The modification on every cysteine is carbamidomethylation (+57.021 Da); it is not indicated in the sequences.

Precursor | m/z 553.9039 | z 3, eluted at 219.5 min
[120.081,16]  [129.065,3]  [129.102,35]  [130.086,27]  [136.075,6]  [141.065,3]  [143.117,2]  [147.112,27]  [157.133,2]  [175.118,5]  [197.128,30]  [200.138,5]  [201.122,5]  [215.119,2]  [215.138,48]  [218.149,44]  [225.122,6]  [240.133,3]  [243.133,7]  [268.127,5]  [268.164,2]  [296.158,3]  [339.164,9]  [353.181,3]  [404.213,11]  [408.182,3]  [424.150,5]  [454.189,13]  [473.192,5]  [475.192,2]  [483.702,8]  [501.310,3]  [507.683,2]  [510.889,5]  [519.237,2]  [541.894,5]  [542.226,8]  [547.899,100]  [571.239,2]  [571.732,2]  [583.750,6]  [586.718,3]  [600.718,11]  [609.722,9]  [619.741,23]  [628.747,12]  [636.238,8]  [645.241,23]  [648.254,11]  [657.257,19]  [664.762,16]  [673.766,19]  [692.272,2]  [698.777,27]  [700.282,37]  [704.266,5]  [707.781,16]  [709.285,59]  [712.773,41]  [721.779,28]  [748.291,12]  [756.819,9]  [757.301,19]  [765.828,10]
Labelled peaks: 547.899 = parent-H2O+++, 709.285 = y12++, 215.138 = a2, 218.149 = y2, 700.282 = y12-H2O++, 129.102 = y1-H2O, 147.112 = y1, 130.086 = y1-NH3, 673.766 = y11++, 120.081 = imm(F), 664.762 = y11-H2O++, 404.213 = y4, 765.828 = y13++, 756.819 = y13-H2O++, 243.133 = b2, 136.075 = imm(Y), 225.122 = b2-H2O, 510.889 = y13+++, 201.122 = y2-NH3, 200.138 = y2-H2O, 473.192 = y12+++, 296.158 = b3-H2O, 353.181 = b4-H2O, 129.065 = AG internal, 571.732 = y9++
Best match: ELAGFYQFFDGEAK and a calcium ion in place of two protons (+37.947 Da), position not fixed by the fragments
Reliability: high
Observed mass: 1658.690 Da

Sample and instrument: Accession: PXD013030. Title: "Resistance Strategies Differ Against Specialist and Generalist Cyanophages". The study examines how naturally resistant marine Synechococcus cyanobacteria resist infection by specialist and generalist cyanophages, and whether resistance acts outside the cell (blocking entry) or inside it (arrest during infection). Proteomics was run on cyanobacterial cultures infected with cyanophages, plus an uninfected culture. The sample: organism: Synechococcus; treatment: cyanophage infection. enzyme=trypsin. The peptide ions were fragmented by HCD; the mass spectrometer was Q Exactive.